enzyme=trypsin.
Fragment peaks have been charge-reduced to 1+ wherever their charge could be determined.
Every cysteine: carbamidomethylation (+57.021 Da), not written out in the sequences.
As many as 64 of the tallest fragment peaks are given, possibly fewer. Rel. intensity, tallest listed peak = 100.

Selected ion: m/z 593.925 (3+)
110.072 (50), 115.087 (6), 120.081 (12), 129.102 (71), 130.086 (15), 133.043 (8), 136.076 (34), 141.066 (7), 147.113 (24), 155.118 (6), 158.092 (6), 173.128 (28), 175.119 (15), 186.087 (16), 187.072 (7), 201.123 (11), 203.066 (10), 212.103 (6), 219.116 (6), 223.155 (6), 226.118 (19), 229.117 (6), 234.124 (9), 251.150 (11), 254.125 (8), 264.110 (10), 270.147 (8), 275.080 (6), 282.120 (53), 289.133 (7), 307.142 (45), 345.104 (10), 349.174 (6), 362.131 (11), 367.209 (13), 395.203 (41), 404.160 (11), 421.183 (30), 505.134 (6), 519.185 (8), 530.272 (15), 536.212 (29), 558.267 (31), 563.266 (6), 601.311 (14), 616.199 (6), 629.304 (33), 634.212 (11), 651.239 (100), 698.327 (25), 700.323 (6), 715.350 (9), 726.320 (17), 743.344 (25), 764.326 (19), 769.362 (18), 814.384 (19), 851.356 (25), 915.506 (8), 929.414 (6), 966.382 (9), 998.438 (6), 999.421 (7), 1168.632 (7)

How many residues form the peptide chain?
16 residues.

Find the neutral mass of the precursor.
Using (m/z − 1.00728) × 3, the mass is 1778.753 Da.

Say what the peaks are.
147.113 = y1, 307.142 = y2, 421.183 = y3, 536.212 = y4, 651.239 = y5, 764.326 = y6, 851.356 = y7, 966.382 = y8, 282.120 = b3, 395.203 = b4, 558.267 = b5, 629.304 = b6, 743.344 = b7, 814.384 = b8, 929.414 = b9, 129.102 = y1-18, 130.086 = y1-17, 289.133 = y2-18, 404.160 = y3-17, 519.185 = y4-17, 634.212 = y5-17, 264.110 = b3-18, 726.320 = b7-17, 998.438 = b10-18, 999.421 = b10-17, 254.125 = a3, 367.209 = a4, 530.272 = a5, 601.311 = a6, 715.350 = a7, 158.092 = int(AN-28), 173.128 = int(SI-28), 186.087 = int(AN), 187.072 = int(AD), 201.123 = int(SI), 203.066 = int(DS), 223.155 = int(HL-28), 229.117 = int(ID), 251.150 = int(HL), 275.080 = int(NC), 345.104 = int(DDN), 505.134 = int(DDNC), 110.072 = Imm-H, 133.043 = Imm-C(cam), 136.076 = Imm-Y

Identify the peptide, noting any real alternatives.
SGHLYANADSIDDNCK, 0.99

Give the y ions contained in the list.
y1, y2, y3, y4, y5, y6, y7 and y8.

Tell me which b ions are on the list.
b3, b4, b5, b6, b7, b8 and b9.

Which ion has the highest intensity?
m/z 651.239, ion y5, the last 5 residues (DDNCK), charge 1+.